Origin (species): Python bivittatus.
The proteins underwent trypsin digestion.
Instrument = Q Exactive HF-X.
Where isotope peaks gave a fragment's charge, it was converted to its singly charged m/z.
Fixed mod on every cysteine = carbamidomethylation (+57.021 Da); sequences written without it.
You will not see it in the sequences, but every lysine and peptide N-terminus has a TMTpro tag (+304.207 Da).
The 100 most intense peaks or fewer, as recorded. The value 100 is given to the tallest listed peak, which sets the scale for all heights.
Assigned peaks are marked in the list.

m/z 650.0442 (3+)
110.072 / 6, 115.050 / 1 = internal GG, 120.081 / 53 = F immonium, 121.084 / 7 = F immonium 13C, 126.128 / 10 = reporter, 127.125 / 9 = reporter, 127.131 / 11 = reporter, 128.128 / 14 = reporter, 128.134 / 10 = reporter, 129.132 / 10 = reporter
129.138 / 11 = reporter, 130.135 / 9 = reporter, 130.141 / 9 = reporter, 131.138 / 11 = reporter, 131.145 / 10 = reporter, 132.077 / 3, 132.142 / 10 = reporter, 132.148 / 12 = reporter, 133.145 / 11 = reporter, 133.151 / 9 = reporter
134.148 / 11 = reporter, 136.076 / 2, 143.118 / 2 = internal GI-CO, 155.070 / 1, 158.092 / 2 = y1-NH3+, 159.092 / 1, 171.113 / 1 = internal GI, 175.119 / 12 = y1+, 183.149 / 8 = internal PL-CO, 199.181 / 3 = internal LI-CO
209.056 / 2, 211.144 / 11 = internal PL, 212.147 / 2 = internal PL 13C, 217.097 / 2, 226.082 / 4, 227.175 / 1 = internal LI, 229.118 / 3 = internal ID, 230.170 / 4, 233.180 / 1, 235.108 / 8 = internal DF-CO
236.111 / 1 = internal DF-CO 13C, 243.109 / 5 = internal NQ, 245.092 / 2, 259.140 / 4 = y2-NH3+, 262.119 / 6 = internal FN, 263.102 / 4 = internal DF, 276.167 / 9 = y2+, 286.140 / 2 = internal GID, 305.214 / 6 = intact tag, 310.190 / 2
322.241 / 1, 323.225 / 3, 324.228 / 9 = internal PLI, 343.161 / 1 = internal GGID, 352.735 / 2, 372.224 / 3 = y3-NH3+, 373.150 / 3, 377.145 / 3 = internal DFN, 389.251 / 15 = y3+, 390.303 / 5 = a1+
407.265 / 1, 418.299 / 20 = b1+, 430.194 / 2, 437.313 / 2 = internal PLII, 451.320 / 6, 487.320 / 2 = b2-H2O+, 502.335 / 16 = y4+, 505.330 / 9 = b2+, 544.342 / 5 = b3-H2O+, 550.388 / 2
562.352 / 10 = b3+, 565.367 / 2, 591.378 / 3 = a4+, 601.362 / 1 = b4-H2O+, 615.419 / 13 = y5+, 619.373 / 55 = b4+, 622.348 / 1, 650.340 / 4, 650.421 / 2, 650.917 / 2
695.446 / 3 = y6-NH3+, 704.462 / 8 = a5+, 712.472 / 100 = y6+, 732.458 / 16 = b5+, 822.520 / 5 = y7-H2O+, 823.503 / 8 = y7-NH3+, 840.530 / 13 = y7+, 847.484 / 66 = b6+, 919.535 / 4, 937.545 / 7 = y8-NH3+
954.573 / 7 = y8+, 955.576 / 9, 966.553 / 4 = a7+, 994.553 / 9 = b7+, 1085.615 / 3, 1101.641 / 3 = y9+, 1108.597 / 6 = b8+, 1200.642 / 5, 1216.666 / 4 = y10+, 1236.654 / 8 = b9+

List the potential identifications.
  LSGGIDFNQPLIITR (confidence 99%)

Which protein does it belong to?
PDZ and LIM domain protein 3 (PDLIM3, A0A9F5MWL2), residues 17 to 31.

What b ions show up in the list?
b1, b2, b3, b4, b5, b6, b7, b8 and b9.

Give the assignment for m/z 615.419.
Ion: y5+. m/z: 615.419. Corresponds to the last 5 residues (LIITR), charge 1+.

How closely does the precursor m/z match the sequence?
The expected m/z is 650.0444, making the error -0.3 ppm.